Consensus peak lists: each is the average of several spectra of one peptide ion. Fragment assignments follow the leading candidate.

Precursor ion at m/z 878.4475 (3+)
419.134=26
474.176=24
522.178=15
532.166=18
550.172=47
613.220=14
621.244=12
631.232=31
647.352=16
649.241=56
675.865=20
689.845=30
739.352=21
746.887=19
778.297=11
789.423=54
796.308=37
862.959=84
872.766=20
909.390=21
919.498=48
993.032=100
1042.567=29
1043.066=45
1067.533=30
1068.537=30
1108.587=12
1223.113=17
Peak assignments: 647.35 y13++, 675.87 y14++ +G, 789.42 y17++ +GGL, 862.96 y18++ +F, 919.50 y19++ +I, 993.03 y20++ +F, 1042.57 y21++ +V, 1223.11 y24++ +DDM, 419.13 b4+, 550.17 b5+ +M, 649.24 b6+ +V, 796.31 b7+ +F, 909.39 b8+ +I, 532.17 b5-H2O+, 631.23 b6-H2O+, 778.30 b7-H2O+, 522.18 a5+, 621.24 a6+, 872.77 precursor-NH3+++, 1043.07 y21++ iso1
Leading candidate: STDDMVFIFGGLGPLHSDVSLAGVAK
Estimated probability: 90%
Theoretical neutral mass: 2632.3207 Da; Matched intensity: 80%; Order not fixed by the main ion series: S1-T2, G10-L12, P14-K26

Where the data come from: The specimen is from Zea mays. Frag. method: CID.